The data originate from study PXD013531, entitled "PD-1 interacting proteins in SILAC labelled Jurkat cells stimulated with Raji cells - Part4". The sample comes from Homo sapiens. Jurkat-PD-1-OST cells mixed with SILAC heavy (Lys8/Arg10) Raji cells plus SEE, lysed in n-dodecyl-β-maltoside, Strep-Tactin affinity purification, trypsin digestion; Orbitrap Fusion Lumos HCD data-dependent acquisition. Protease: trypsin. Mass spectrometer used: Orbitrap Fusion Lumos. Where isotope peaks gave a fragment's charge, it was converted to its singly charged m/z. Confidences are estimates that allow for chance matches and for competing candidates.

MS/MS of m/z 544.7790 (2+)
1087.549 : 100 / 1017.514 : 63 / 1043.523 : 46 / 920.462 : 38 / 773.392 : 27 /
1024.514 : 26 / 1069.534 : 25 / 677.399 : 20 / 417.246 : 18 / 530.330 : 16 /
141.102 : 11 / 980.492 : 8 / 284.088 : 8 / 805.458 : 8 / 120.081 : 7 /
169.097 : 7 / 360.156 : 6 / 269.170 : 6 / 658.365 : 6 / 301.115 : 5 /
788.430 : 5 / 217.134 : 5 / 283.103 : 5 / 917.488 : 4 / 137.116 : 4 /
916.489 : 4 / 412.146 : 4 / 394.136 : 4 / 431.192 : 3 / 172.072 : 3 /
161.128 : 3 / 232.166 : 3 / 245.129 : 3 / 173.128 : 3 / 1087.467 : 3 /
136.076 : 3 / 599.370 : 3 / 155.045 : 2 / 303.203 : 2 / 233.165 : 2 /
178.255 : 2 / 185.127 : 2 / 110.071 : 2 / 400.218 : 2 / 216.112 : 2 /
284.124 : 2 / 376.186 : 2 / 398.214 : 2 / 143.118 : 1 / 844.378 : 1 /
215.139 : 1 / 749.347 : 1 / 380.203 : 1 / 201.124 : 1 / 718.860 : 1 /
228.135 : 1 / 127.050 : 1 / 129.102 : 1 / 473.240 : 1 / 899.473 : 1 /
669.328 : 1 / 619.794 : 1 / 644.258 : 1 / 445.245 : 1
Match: APFDLFENK[+8.0142]
Est. probability: 99%
PTMs: a heavy SILAC label on K9
Formula: C45[13C]6H73N9[15N]2O15
Calculated mass: 1087.5430 Da
Share of listed intensity explained: 34%
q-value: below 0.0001
Neutral mass: 1087.543 Da
Stretches of unproven order: L5-F6, N8-K9
Explained peaks:
* 1017.51 = y8
* 920.46 = y7
* 773.39 = y6
* 141.10 = a2
* 120.08 = imm. F
* 169.10 = b2
* 360.16 = internal PFD
* 269.17 = y2
* 658.37 = y5
* 137.12 = y1-H2O
* 431.19 = b4
* 376.19 = internal FDL
* 398.21 = y3
* 749.35 = internal PFDLFE
* 380.20 = y3-H2O
* 473.24 = internal PFDL